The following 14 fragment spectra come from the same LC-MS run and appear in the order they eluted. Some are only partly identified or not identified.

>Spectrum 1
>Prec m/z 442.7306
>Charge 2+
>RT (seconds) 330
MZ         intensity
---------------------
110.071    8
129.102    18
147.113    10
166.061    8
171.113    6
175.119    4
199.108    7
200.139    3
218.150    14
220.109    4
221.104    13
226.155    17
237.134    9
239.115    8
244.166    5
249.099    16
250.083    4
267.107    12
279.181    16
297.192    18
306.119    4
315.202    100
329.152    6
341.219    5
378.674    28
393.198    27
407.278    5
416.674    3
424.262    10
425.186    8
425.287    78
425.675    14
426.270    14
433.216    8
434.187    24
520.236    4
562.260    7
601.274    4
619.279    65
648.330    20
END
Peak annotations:
ion	m/z
y1	147.11
y5	648.33
y6(2+)	393.20
b2	237.13
y1-H2O	129.10
immonium H	110.07
What it could be:
1) VHEESRK (confidence 0.90)
Monoisotopic mass: 883.4512 Da; Matched intensity: 15%; Cleavages seen: 3 of 6; Species: Akkermansia muciniphila; Order not fixed by the main ion series: E3-R6

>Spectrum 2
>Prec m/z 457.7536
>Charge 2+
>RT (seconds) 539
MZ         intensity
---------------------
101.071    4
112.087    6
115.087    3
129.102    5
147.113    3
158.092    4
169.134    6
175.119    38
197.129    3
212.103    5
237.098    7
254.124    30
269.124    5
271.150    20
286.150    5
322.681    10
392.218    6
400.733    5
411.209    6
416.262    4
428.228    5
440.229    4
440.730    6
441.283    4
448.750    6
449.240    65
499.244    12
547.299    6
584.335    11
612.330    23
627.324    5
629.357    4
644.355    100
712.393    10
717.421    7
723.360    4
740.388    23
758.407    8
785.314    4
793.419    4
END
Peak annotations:
ion	m/z
y1	175.12
y3	416.26
y4	547.30
y5	644.36
y5(2+)	322.68
y6(2+)	400.73
b2	271.15
b4	499.24
b5	612.33
b6	740.39
y1-NH3	158.09
y2-NH3	286.15
y5-NH3	627.32
y6-NH3(2+)	392.22
b2-NH3	254.12
b6-NH3	723.36
a5	584.34
a6	712.39
p-H2O(2+)	448.75
p-NH3(2+)	449.24
immonium Q	101.07
immonium R-NH3	112.09
What it could be:
1) NRPMLQR (confidence 0.99)
Monoisotopic mass: 913.4916 Da; Matched intensity: 82%; Cleavages seen: 6 of 6; Species: Akkermansia muciniphila; Order not fixed by the main ion series: none

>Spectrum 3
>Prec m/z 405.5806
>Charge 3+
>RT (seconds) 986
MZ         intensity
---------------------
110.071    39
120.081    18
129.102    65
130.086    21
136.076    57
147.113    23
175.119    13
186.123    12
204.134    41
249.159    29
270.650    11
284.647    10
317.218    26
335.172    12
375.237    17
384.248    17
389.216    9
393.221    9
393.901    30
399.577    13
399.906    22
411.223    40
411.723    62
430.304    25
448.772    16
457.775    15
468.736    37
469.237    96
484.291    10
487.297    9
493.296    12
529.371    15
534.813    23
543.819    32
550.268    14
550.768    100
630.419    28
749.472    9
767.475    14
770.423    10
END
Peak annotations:
ion	m/z
y1	147.11
y2	204.13
y3	317.22
y4	430.30
y5	529.37
y6	630.42
y7	767.48
y8(2+)	457.78
y9(2+)	493.30
y10(2+)	543.82
b7(2+)	393.22
b10(2+)	534.81
y1-H2O	129.10
y1-NH3	130.09
y2-H2O	186.12
y7-H2O	749.47
y7-H2O(2+)	375.24
y8-H2O(2+)	448.77
y9-H2O(2+)	484.29
b5-NH3(2+)	284.65
b6-NH3(2+)	335.17
p-H2O(3+)	399.58
p-NH3(3+)	399.91
immonium H	110.07
immonium F	120.08
What it could be:
1) KTAFHTVILGK (confidence 0.99)
Monoisotopic mass: 1213.7183 Da; Matched intensity: 50%; Cleavages seen: 10 of 10; Species: Akkermansia muciniphila; Order not fixed by the main ion series: none

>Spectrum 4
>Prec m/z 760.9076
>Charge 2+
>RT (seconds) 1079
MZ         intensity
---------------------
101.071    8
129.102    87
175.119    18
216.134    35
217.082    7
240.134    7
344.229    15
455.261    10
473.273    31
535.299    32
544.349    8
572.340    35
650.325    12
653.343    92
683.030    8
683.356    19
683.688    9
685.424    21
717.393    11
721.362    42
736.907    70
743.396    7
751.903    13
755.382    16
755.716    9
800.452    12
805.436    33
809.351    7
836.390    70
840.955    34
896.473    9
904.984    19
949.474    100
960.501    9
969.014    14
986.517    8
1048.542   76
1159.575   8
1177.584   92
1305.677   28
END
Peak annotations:
ion	m/z
y1	175.12
y5	535.30
y6	650.33
y7	721.36
y8	836.39
y9	949.47
y10	1048.54
y11	1177.58
y12	1305.68
y12(2+)	653.34
y13(2+)	717.39
b2	216.13
b3	344.23
b4	473.27
b5	572.34
b6	685.42
b7	800.45
b9	986.52
y11-H2O	1159.58
b4-H2O	455.26
p-H2O(2+)	751.90
What it could be:
1) SKKEVLDADFAAAR (confidence 0.99)
Monoisotopic mass: 1519.7995 Da; Matched intensity: 67%; Cleavages seen: 10 of 13; Species: Akkermansia muciniphila; Order not fixed by the main ion series: F10-A13

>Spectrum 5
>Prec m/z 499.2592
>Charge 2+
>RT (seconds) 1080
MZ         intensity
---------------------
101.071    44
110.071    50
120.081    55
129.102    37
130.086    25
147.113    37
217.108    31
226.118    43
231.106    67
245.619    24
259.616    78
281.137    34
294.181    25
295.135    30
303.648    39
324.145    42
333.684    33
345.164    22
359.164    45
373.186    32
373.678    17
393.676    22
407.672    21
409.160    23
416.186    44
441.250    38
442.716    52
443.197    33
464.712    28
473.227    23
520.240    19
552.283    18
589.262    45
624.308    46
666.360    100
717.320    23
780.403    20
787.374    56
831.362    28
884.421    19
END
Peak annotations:
ion	m/z
y5	624.31
y6	787.37
y7	884.42
y7(2+)	442.72
y3-NH3	373.19
y5-H2O(2+)	303.65
What it could be:
1) LPYAYNTR (confidence 0.90)
Monoisotopic mass: 996.5029 Da; Matched intensity: 17%; Cleavages seen: 3 of 7; Species: Akkermansia muciniphila; Order not fixed by the main ion series: A4-R8
Probable co-eluting peptide: HWHGAQNPQFFK [z=3] - y1 147.11, y2 294.18, b2 324.15, y3 441.25, b5 589.26, y5 666.36, b6 717.32, y6 780.40, b7 831.36

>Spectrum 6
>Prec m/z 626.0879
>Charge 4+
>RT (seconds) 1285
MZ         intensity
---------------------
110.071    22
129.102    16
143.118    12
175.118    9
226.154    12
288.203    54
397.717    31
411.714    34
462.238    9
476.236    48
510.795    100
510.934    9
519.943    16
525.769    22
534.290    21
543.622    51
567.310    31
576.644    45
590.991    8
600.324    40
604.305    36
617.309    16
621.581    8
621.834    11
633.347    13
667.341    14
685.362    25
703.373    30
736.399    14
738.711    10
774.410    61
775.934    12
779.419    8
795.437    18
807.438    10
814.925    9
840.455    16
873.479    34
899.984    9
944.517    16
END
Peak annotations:
ion	m/z
y1	175.12
y2	288.20
y5	604.31
y6	703.37
y7	774.41
y8	873.48
y9	944.52
y14(2+)	775.93
y15(2+)	840.46
b7	685.36
b8(2+)	411.71
b9(2+)	476.24
b10(2+)	525.77
b14(3+)	519.94
b15(2+)	814.93
b15(3+)	543.62
b16(3+)	576.64
b17(2+)	899.98
b17(3+)	600.32
b18(3+)	633.35
b21(3+)	738.71
a2	143.12
p-H2O(4+)	621.58
p-NH3(4+)	621.83
immonium H	110.07
What it could be:
1) GIGRETAHEVIKEHAVAVSNDLR (confidence 0.99)
Monoisotopic mass: 2500.3146 Da; Matched intensity: 67%; Cleavages seen: 11 of 22; Species: Akkermansia muciniphila; Order not fixed by the main ion series: G1-A7, I11-H14, S19-D21

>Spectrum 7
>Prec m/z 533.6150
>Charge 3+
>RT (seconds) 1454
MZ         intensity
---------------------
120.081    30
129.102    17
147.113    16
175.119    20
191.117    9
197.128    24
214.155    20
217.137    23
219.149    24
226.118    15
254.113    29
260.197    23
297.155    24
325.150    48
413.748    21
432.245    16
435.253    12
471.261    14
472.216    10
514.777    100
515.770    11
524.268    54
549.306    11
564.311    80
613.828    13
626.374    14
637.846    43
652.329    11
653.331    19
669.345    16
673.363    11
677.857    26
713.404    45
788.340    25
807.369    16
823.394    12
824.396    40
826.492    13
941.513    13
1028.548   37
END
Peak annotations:
ion	m/z
y1	175.12
y8(2+)	435.25
y10(2+)	549.31
y11(2+)	613.83
y12(2+)	677.86
y12-NH3(2+)	669.35
a2	217.14
What it could be:
1) MIQELDLAPGERAR (confidence 0.90)
Monoisotopic mass: 1597.8246 Da; Matched intensity: 12%; Cleavages seen: 5 of 13; Species: Akkermansia muciniphila; Order not fixed by the main ion series: M1-I2, L5-D6, L7-A13

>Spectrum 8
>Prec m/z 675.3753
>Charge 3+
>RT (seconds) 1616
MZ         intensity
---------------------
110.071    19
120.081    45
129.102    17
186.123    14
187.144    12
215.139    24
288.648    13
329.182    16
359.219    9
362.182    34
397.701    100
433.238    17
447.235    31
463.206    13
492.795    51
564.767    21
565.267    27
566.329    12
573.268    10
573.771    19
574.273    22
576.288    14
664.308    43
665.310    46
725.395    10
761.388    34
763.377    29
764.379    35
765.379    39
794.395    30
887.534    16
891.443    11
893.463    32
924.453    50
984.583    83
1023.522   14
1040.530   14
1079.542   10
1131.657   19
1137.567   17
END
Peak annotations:
ion	m/z
y8	887.53
y9	984.58
y9(2+)	492.80
y10	1131.66
y10(2+)	566.33
b4	463.21
b5	576.29
b5(2+)	288.65
b6(2+)	362.18
b7	794.40
b7(2+)	397.70
b8	893.46
b8(2+)	447.24
b9	1040.53
y1-H2O	129.10
int QIS	329.18
immonium H	110.07
immonium F	120.08
What it could be:
1) HTSHLFAVFPGNQISKLK (confidence 0.90)
Monoisotopic mass: 2023.1003 Da; Matched intensity: 52%; Cleavages seen: 7 of 17; Species: Akkermansia muciniphila; Order not fixed by the main ion series: H1-H4, G11-K18

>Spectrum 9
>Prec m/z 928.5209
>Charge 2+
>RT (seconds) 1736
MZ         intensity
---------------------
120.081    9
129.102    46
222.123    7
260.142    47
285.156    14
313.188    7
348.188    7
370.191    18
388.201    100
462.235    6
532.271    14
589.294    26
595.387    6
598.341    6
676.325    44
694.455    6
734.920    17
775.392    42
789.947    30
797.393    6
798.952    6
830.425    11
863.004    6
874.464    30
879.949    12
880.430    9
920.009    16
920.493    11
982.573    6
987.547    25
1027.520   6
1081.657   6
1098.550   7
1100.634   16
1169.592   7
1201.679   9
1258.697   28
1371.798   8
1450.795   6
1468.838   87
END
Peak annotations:
ion	m/z
y4	348.19
y6	532.27
y7	589.29
y8	676.33
y9	775.39
y10	874.46
y11	987.55
y12	1100.63
y13	1201.68
y14	1258.70
y15	1371.80
y16	1468.84
y16(2+)	734.92
y17(2+)	798.95
y18(2+)	863.00
b2	260.14
b3	388.20
b5	598.34
b9	982.57
b10	1081.66
y1-H2O	129.10
y17-H2O(2+)	789.95
b3-H2O	370.19
p-NH3(2+)	920.01
What it could be:
1) MKQPLGTLLVVSGPSGSGK (confidence 0.99)
Monoisotopic mass: 1855.0237 Da; Matched intensity: 83%; Cleavages seen: 14 of 18; Species: Akkermansia muciniphila; Order not fixed by the main ion series: P14-S15, G16-K19

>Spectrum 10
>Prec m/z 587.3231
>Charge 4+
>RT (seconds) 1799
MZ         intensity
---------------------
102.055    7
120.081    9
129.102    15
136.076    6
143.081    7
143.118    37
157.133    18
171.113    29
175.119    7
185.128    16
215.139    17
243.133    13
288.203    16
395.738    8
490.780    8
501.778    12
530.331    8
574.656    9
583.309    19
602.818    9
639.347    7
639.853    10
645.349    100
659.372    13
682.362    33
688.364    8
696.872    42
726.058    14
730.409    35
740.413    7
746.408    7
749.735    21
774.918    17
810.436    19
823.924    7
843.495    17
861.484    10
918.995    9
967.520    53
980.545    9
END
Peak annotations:
ion	m/z
y1	175.12
y2	288.20
y4	530.33
y5	659.37
y6	730.41
y7	843.50
y8	980.55
y8(2+)	490.78
y12(2+)	740.41
y14(2+)	861.48
y14(3+)	574.66
y15(2+)	919.00
y16(2+)	967.52
y16(3+)	645.35
y17(3+)	688.36
y18(3+)	726.06
y19(3+)	749.74
b2	171.11
a2	143.12
int AL-CO	157.13
int AL	185.13
int LE-CO	215.14
int LE	243.13
immonium E	102.06
What it could be:
1) VALEPDNKELKEHLAELELR (confidence 0.99)
Monoisotopic mass: 2345.2591 Da; Matched intensity: 68%; Cleavages seen: 14 of 19; Species: Akkermansia muciniphila; Order not fixed by the main ion series: N7-K8, E9-E12, L17-E18

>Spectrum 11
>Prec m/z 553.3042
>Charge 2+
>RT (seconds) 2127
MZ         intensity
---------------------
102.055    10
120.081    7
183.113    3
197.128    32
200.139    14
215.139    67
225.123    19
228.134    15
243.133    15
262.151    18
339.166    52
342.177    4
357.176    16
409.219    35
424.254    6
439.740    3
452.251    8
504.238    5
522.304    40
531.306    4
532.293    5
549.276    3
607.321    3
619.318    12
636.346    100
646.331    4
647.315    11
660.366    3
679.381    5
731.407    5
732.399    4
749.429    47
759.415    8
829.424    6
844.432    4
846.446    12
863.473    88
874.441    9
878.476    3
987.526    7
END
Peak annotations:
ion	m/z
y2	262.15
y3	409.22
y4	522.30
y5	636.35
y6	749.43
y7	863.47
b2	243.13
b3	357.18
y5-NH3	619.32
y6-NH3	732.40
y7-NH3	846.45
b2-H2O	225.12
b3-H2O	339.17
b4-H2O	452.25
b6-H2O	679.38
a1	102.06
a2	215.14
int LN-CO	200.14
int LN	228.13
int NLN	342.18
int NLFR	531.31
immonium F	120.08
What it could be:
1) ELNLNLFRS (confidence 0.99)
Monoisotopic mass: 1104.5928 Da; Matched intensity: 83%; Cleavages seen: 6 of 8; Species: Akkermansia muciniphila; Order not fixed by the main ion series: E1-L2, R8-S9

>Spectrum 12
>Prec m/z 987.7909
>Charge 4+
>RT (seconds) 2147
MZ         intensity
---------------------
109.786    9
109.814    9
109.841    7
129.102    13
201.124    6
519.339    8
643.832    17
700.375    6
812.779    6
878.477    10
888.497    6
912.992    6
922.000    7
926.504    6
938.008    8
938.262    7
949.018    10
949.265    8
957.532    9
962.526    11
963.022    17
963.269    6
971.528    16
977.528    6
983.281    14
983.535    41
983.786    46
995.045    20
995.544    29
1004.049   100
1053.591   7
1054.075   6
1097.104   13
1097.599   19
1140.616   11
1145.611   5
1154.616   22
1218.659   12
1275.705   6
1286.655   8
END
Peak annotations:
ion	m/z
y8(2+)	519.34
y18(2+)	1004.05
y19(2+)	1053.59
y20(2+)	1097.10
y21(2+)	1154.62
y22(2+)	1218.66
y22(3+)	812.78
y25(3+)	926.50
y30(3+)	1097.60
b2	201.12
b12	1286.66
b12(2+)	643.83
b13(2+)	700.38
b16(2+)	878.48
b17(2+)	922.00
b18(2+)	971.53
y18-H2O(2+)	995.05
y18-NH3(2+)	995.54
y21-H2O(2+)	1145.61
b17-H2O(2+)	912.99
b18-H2O(2+)	962.53
b18-NH3(2+)	963.02
p-H2O(4+)	983.28
p-NH3(4+)	983.54
p-NH3(4+) 13C	983.79
What it could be:
1) VTSLEKNQTVADIIKDSVPSGMSIQPGDRVQLLRPR (confidence 0.90)
Monoisotopic mass: 3947.1262 Da; Matched intensity: 79%; Cleavages seen: 11 of 35; Species: Akkermansia muciniphila; Order not fixed by the main ion series: V1-T2, S3-K6, N7-A11, P19-D28, R29-R36

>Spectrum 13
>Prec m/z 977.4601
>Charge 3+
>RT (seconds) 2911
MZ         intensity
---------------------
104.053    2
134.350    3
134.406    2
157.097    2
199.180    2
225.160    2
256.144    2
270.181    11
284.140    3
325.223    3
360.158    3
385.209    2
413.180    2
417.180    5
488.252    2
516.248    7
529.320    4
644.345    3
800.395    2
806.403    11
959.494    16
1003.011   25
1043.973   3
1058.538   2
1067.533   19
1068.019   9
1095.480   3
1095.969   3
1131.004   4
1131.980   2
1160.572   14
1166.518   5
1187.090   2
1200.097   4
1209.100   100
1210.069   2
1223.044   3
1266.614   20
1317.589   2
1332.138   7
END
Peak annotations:
ion	m/z
y19(2+)	1043.97
y20(2+)	1095.48
y21(2+)	1131.00
y22(2+)	1166.52
y23(2+)	1223.04
a2	199.18
immonium M	104.05
What it could be:
1) LLAGMLAACPFDSEMFGDASLSSRPMGR (confidence 0.60)

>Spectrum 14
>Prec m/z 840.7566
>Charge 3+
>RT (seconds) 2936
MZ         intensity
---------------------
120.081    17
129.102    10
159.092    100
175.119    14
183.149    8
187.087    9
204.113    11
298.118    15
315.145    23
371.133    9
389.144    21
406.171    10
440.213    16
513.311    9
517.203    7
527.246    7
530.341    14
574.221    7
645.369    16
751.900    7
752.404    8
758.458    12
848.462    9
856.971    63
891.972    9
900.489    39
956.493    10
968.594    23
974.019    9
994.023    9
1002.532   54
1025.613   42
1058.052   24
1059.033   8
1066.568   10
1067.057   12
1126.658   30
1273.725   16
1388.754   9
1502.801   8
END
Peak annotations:
ion	m/z
y1	175.12
y4	530.34
y5	645.37
y6	758.46
y8	968.59
y9	1025.61
y9(2+)	513.31
y10	1126.66
y11	1273.73
y12	1388.75
y13	1502.80
y13(2+)	751.90
y15(2+)	856.97
y16(2+)	900.49
y17(2+)	974.02
y18(2+)	1002.53
y19(2+)	1066.57
b3	389.14
b4	517.20
b5	574.22
y15-NH3(2+)	848.46
y16-NH3(2+)	891.97
y18-NH3(2+)	994.02
y19-NH3(2+)	1058.05
b3-H2O	371.13
int WQ	315.15
int PLND	440.21
immonium F	120.08
immonium W	159.09
y13(2+) 13C	752.40
What it could be:
1) SDWQGFSPLNDFTGPLLDNLKR (confidence 0.99)
Monoisotopic mass: 2519.2445 Da; Matched intensity: 87%; Cleavages seen: 15 of 21; Species: Akkermansia muciniphila; Order not fixed by the main ion series: S1-W3, P8-L9, P15-L16, N19-K21

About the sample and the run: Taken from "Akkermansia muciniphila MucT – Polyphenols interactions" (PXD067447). The sample analysed here came from Akkermansia muciniphila ATCC BAA-835. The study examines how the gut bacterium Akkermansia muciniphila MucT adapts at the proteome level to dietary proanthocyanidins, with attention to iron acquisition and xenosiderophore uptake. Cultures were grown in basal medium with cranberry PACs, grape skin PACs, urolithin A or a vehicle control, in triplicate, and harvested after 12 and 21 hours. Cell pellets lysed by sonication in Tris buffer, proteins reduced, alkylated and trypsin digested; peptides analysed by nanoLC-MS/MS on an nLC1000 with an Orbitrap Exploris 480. The digest was prepared with trypsin. Fragmentation by HCD; spectra measured on Orbitrap Exploris 480.